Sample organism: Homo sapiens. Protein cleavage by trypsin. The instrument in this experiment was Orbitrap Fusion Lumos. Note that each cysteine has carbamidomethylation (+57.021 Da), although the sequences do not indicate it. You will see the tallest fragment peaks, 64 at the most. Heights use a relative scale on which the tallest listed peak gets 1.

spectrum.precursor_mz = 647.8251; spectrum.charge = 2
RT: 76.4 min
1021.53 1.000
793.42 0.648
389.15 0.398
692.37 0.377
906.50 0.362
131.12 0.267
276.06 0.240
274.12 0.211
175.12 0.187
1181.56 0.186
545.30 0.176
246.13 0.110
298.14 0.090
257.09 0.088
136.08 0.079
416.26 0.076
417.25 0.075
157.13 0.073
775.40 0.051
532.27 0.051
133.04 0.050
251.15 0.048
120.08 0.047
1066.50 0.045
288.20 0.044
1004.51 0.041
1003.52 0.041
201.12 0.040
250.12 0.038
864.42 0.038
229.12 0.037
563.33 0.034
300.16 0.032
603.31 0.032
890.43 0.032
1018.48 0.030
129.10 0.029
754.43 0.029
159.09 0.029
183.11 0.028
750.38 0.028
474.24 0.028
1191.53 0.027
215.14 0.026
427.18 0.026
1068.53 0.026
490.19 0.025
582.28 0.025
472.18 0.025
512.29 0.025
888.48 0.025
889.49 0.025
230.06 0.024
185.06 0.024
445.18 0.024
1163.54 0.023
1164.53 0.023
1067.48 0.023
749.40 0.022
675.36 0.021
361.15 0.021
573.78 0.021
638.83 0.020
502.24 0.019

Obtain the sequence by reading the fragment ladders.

The neutral mass calculated from the precursor m/z 647.8251 and charge 2+ is 1293.636 Da.

y ladder, read from the C-terminal end, beginning with water plus a proton (19.018):
y1 175.12: +156.10 = R
y2 288.20: +113.08 = L/I
y3 416.26: +128.06 = Q
y4 545.30: +129.04 = E
y5 692.37: +147.07 = F
y6 793.42: +101.05 = T
y7 906.50: +113.08 = L/I
y8 1021.53: +115.03 = D
y9 1181.56: +160.03 = C(+57.02)
What remains between the final y ion and the whole peptide (MH+)? 113.08 = L/I

b series | from N-terminus | start H+ (1.007):
b2 274.12: +273.11 = a gap that could be C(+57.02) + L/I, or S + W
b3 389.15: +115.03 = D
b4 502.24: +113.09 = L/I

The peptide that matches is LCDLTFEQIR, with a calculated mass of 1293.639 Da. The ladders do not distinguish L from I.

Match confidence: confident
Labelled peaks: 175.12 y1, 288.20 y2, 416.26 y3, 545.30 y4, 692.37 y5, 793.42 y6, 906.50 y7, 1021.53 y8, 1181.56 y9, 274.12 b2, 389.15 b3, 502.24 b4, 1003.52 y8-H2O, 1163.54 y9-H2O, 1164.53 y9-NH3, 582.28 y9-H2O++, 246.13 a2, 361.15 a3, 474.24 a4, 201.12 int. DL-CO, 215.14 int. LT, 229.12 int. DL, 276.06 int. CD, 490.19 int. CDLT, 120.08 imm(F), 133.04 imm(C(cam))